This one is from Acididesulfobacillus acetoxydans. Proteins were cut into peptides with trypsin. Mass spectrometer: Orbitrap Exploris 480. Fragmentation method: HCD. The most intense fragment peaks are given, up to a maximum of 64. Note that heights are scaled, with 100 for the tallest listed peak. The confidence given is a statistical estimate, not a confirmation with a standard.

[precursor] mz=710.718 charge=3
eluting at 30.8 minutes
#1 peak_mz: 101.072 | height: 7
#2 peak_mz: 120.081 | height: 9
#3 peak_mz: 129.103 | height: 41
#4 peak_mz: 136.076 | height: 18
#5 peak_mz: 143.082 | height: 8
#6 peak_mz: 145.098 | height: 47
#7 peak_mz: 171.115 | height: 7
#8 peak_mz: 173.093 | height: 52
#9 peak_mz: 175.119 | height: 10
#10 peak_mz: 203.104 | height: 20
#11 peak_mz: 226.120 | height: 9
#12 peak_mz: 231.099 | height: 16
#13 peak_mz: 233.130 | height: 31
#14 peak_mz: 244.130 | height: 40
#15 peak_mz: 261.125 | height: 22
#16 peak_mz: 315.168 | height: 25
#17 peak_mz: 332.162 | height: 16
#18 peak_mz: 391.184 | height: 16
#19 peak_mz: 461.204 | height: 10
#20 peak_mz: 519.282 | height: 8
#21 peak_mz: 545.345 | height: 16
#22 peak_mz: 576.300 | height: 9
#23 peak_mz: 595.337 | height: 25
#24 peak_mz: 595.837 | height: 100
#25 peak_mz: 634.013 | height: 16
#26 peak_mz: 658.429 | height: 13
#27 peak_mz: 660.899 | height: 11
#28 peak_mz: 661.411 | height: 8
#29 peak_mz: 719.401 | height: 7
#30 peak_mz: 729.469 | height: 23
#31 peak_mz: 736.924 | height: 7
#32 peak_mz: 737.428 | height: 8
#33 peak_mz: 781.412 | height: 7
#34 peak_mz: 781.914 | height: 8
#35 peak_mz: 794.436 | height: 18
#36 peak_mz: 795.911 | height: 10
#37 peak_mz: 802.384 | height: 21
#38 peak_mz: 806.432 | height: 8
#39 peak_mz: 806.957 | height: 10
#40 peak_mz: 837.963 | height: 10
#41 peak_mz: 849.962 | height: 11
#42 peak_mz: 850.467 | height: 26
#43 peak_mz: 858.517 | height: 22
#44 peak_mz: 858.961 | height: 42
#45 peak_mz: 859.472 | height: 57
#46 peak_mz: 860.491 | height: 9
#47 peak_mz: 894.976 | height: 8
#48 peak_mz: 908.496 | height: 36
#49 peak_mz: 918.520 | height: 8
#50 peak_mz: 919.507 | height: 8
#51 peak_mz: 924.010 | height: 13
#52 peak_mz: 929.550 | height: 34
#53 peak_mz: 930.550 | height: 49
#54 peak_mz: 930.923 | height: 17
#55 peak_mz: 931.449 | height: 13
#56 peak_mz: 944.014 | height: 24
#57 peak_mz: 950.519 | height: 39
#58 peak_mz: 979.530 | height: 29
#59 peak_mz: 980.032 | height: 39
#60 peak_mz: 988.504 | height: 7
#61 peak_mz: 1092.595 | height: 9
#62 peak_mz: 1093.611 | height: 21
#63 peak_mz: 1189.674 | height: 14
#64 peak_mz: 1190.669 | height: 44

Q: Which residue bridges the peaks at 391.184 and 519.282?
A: Gap 128.098: lysine (K), residue mass 128.095.

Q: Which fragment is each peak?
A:
m/z 391.184: y3 +KDE
m/z 519.282: y4 +K
m/z 719.401: y6 +SL
m/z 736.924: y13^2+
m/z 794.436: y14^2+ +D
m/z 858.961: y15^2+ +E
m/z 908.496: y16^2+ +V
m/z 944.014: y17^2+ +A
m/z 979.530: y18^2+ +A
m/z 173.093: b2 +TA
m/z 244.130: b3 +A
m/z 315.168: b4 +A
m/z 806.432: b16^2+
m/z 849.962: y15-H2O^2+
m/z 226.120: b3-H2O
m/z 145.098: a2
m/z 101.072: imm Q
m/z 737.428: y13^2+ M+1
m/z 980.032: y18^2+ M+1

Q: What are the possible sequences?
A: {"TAAAVEDELAQLKASLKKDE": "very strong, 99%"}
Likely co-fragmented peptide: TEPYAEAITGLVR (2+, m/z 710.38): y1 175.119, b2 231.099, y5 545.345, y6 658.429, y7 729.469, y9 929.550